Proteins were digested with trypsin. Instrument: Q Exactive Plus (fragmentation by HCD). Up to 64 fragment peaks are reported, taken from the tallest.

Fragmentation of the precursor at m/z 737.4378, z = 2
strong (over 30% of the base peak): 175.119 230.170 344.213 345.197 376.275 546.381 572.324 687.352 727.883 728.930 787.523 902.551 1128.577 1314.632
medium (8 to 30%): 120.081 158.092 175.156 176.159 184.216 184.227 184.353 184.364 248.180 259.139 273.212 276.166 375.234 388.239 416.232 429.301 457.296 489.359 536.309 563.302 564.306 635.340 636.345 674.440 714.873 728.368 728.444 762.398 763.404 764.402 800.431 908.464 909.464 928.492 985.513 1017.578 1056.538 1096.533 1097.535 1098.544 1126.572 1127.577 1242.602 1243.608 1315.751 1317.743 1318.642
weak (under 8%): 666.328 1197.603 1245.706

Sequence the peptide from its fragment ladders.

The precursor sits at m/z 737.4378 with charge 2+, so the neutral mass is 1472.861 Da.

Starting from water plus a proton (19.018), the y series reads from the C-terminus:
y1 376.275: +357.257 = K(+229.16)
y2 489.359: +113.084 = L/I
y3 546.381: +57.022 = G
y4 674.440: +128.059 = Q
y5 787.523: +113.083 = L/I
y6 902.551: +115.028 = D
y7 1017.578: +115.027 = D
The whole peptide (MH+) lies 456.29 above the last y ion, matching a gap consistent with A + R, or L/I + N, or Q + V, after taking off the terminal +229.16

b ladder as read from the N-terminus, with a proton (1.007) as the base:
b1 344.213: +343.206 = N with the terminal +229.16
b2 457.296: +113.083 = L/I
b3 572.324: +115.028 = D
b4 687.352: +115.028 = D
b5 800.431: +113.079 = L/I
b6 928.492: +128.061 = Q
b7 985.513: +57.021 = G
MH+ minus water minus the last b ion: 470.34 = a gap consistent with K(+229.16) + L/I

Peptide matched to the spectrum: [+229.1629]-NIDDLQGLK[+229.1629], computed mass 1472.860 Da. These steps cannot tell L from I.

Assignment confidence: very high
Explained peaks: {"376.28": "y1", "489.36": "y2", "546.38": "y3", "674.44": "y4", "787.52": "y5", "902.55": "y6", "1017.58": "y7", "344.21": "b1", "457.30": "b2", "572.32": "b3", "687.35": "b4", "800.43": "b5", "928.49": "b6", "985.51": "b7", "429.30": "a2", "728.93": "precursor-17^2+", "230.17": "tag ion"}